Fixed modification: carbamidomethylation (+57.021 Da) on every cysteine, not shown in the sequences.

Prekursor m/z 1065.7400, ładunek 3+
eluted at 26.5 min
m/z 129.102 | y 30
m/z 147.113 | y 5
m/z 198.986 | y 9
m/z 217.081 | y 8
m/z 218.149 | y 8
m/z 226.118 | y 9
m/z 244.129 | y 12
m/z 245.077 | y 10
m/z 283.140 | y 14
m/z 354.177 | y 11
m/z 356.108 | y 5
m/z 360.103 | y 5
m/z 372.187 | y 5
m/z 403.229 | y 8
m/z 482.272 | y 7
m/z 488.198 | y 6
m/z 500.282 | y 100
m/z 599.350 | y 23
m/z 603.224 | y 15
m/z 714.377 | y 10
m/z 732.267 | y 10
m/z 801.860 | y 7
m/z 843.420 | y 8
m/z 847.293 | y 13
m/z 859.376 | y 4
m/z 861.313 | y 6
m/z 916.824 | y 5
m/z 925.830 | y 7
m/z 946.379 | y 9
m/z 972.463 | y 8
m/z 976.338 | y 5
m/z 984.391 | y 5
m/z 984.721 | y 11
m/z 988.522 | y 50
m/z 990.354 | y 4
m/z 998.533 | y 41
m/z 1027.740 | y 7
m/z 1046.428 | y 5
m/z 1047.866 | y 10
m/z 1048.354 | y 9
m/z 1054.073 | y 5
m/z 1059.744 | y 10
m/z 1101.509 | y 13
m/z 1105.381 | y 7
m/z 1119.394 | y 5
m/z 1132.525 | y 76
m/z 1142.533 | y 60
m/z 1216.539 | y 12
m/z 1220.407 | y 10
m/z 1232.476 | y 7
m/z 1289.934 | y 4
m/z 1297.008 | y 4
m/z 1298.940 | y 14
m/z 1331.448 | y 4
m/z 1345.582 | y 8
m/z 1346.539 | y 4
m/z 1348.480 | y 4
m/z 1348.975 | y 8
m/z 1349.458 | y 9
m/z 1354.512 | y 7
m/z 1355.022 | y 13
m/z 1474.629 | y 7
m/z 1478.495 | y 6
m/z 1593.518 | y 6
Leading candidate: DEDKDEDEEDEEDKEEDEEEDVPGQAK
Confidence: 90%
PTMs: none
Elemental formula: C125H187N31O67
Calculated mass: 3194.2179 Da
Explained intensity: 63%
Bonds covered: 24 of 26
From protein: Calreticulin (CALR, P27797)
Residues: 388-414
Taxon: Homo sapiens
Neutral mass: 3194.198 Da
Order not shown by the fragments: D1-E2, G24-Q25
Peak labels: y1 (147.11); y2 (218.15); y4 (403.23); y5 (500.28); y6 (599.35); y7 (714.38); y8 (843.42); y9 (972.46); y10 (1101.51); y11 (1216.54); y12 (1345.58); y13 (1474.63); y14(2+) (801.86); y15(2+) (859.38); y21(2+) (1232.48); y22(2+) (1297.01); y23(2+) (1354.51); y25(3+) (984.39); b2 (245.08); b3 (360.10); b4 (488.20); b5 (603.22); b6 (732.27); b7 (847.29); b8 (976.34); b9 (1105.38); b10 (1220.41); b11 (1349.46); b12 (1478.50); b13 (1593.52); b14(2+) (861.31); b15(2+) (925.83); b16(2+) (990.35); b17(2+) (1047.87); b21(2+) (1298.94); b22(2+) (1348.48); y1-H2O (129.10); b11-H2O (1331.45); b15-H2O(2+) (916.82); b21-H2O(2+) (1289.93); a2 (217.08); p-H2O(3+) (1059.74); int. DK (244.13); int. PGQ (283.14); int. PGQA (354.18); y25(3+) iso1 (984.72); b22(2+) iso1 (1348.98); y23(2+) iso1 (1355.02)

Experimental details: Sample species: Homo sapiens. Conditions of this sample: strain: HEK293; material: cells; extract: total proteome; method: SILAC labelling; fraction: 03. The data were collected using HCD fragmentation.